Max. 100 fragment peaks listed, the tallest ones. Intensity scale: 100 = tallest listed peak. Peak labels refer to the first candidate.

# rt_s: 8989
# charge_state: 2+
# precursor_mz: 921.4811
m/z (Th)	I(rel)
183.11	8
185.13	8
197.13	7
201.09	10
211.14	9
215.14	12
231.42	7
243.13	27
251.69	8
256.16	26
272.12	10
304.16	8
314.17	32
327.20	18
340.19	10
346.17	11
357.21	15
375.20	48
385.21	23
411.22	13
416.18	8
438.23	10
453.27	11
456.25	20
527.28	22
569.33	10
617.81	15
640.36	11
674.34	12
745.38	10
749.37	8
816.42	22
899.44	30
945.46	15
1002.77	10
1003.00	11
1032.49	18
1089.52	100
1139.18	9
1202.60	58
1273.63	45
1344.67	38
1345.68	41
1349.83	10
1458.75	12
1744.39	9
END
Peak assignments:
int(AL): 185.13
int(EA): 201.09
a2: 215.14
b2: 243.13
int(AAL): 256.16
int(EAA): 272.12
y2: 304.16
b3: 314.17
int(AALA): 327.20
a4: 357.21
y3: 375.20
b4: 385.21
b6: 569.33
b7: 640.36
y6: 674.34
y7: 745.38
y8: 816.42
y9: 945.46
y10: 1032.49
y11: 1089.52
y12: 1202.60
y13: 1273.63
y14: 1344.67
y14 iso1: 1345.68
Top candidate: LEAALAAIGSEAAALDAER
Match confidence: 99%
Competing matches: none close
Mass error: -2.9 ppm | Matched intensity: 71% | Organism: Chlorobaculum tepidum | Observed mass: 1840.948 Da

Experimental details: The biological material was derived from Chlorobaculum tepidum TLS. Label-free proteomics of the green sulfur bacterium Chlorobaculum tepidum at different metabolic states: sulfur production (10 h), start (20 h) and end (40 h) of sulfur consumption after incubation. Whole cell lysates and purified extracellular sulfur globules were analysed. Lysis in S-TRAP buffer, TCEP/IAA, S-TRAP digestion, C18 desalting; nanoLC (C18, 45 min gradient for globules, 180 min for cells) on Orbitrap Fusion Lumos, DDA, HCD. Sample conditions: material: whole cell lysate; time: 20 hours post incubation. Digestion: trypsin. Method used for fragmentation: HCD.